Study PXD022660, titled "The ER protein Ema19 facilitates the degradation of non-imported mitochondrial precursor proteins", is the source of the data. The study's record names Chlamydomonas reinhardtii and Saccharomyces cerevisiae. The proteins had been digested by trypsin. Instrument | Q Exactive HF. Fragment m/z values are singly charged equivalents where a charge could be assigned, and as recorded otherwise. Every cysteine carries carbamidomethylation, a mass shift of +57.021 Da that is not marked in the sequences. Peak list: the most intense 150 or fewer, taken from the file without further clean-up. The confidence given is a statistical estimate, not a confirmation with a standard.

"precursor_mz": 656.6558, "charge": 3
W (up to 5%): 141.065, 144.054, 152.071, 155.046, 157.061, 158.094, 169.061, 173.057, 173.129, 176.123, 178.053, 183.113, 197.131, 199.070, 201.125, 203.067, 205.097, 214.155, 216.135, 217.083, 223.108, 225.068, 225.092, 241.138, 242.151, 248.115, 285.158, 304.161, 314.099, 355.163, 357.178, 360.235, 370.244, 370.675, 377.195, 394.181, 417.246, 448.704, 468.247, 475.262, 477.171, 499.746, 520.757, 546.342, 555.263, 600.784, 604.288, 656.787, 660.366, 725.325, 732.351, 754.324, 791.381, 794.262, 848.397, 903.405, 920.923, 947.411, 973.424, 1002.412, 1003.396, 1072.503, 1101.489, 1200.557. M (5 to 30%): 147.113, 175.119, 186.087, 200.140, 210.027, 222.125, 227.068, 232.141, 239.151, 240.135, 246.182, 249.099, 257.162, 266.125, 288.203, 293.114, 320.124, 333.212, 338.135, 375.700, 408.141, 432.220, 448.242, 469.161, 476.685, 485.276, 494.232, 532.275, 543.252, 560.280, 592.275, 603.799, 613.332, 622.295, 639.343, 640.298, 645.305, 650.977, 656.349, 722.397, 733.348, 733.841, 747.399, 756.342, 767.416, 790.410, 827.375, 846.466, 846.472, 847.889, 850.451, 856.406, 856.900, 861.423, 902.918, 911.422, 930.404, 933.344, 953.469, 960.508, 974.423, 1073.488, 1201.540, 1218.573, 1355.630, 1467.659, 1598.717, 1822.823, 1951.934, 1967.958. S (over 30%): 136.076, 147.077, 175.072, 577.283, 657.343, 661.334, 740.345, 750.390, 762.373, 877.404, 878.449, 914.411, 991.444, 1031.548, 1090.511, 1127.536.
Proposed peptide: KQIDQHQVNDTTQQER
Assignment confidence: firm
Molecular formula: C79H130N28O31 | Monoisotopic mass: 1966.9457 Da | Backbone bonds with an ion: 14 of 15 | Organism: Saccharomyces cerevisiae | Neutral mass: 1966.946 Da
Ions assigned: 158.094: y1-NH3; 175.119: y1; 176.123: y1 M+1; 199.070: internal-DT-H2O; 214.155: internal-QI-CO; 217.083: internal-DT; 239.151: b2-H2O; 240.135: b2-NH3; 241.138: b2-NH3 M+1; 242.151: internal-QI; 257.162: b2; 266.125: internal-QH; 304.161: y2; 357.178: internal-QID; 370.244: b3; 375.700: b6²⁺; 394.181: internal-QHQ; 432.220: y3; 468.247: b4-NH3; 485.276: b4; 543.252: y4-NH3; 560.280: y4; 600.784: y10-H2O²⁺; 603.799: b10²⁺; 613.332: b5; 650.977: precursor-NH3³⁺; 661.334: y5; 722.397: a6; 733.348: y12-H2O²⁺; 750.390: b6; 762.373: y6; 847.889: y14-NH3²⁺; 848.397: y14-NH3²⁺ M+1; 850.451: a7; 856.406: y14²⁺; 861.423: b7-NH3; 877.404: y7; 878.449: b7; 911.422: y15-H2O²⁺; 974.423: y8-NH3; 991.444: y8; 1072.503: y9-H2O; 1073.488: y9-NH3; 1090.511: y9; 1200.557: y10-H2O; 1201.540: y10-NH3; 1218.573: y10; 1355.630: y11; 1598.717: y13; 1822.823: y15-NH3; 1967.958: precursor